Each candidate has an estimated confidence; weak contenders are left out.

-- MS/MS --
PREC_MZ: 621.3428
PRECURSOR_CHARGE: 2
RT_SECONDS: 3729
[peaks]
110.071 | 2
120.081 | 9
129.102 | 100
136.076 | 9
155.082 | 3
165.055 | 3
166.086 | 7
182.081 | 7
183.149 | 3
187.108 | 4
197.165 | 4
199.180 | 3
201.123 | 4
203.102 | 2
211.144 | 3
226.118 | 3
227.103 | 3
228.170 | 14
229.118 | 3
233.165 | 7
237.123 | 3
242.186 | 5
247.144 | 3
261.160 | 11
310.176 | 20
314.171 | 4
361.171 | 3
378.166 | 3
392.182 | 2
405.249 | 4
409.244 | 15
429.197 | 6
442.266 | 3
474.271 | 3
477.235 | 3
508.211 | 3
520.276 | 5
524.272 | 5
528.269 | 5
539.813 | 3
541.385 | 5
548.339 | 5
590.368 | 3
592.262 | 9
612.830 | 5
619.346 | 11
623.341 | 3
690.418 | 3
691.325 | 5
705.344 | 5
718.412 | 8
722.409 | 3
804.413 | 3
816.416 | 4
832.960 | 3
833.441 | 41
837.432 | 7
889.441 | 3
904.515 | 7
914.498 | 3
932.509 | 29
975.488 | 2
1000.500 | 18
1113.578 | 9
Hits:
1. KLYDVVDVKY	0.99
Formula: C59H92N12O17
Error: +0.6 ppm
Matched intensity: 52%
Protein: Ganglioside-induced differentiation-associated protein 2 (GDAP2, Q9NXN4)
Residues: 408-417
Protein's organism: Homo sapiens
Precursor neutral mass: 1240.671 Da
Stretches of unproven order: none
Peak assignments:
mz,ion
136.076,imm. Y
182.081,y1
228.170,internal-VK
242.186,b2
310.176,y2
314.171,internal-DVV
378.166,internal-YDV
392.182,internal-LYD
405.249,b3
409.244,y3
429.197,internal-DVVD
442.266,internal-VDVK
477.235,internal-YDVV
520.276,b4
524.272,y4
612.830,p-NH3 2+
619.346,b5
623.341,y5
690.418,a6
718.412,b6
722.409,y6
816.416,b7-NH3
833.441,b7
837.432,y7
904.515,a8
914.498,b8-H2O
932.509,b8
1000.500,y8
1113.578,y9

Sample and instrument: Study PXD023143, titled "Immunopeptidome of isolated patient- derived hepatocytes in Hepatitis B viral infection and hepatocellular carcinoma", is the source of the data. The analysed material came from Homo sapiens. Experimental condition: extract: HLA-I bound peptides (immunoprecipitation). Take into account that no protease digestion was applied to these peptides. The instrument was Orbitrap Fusion Lumos, and the fragmentation method was HCD.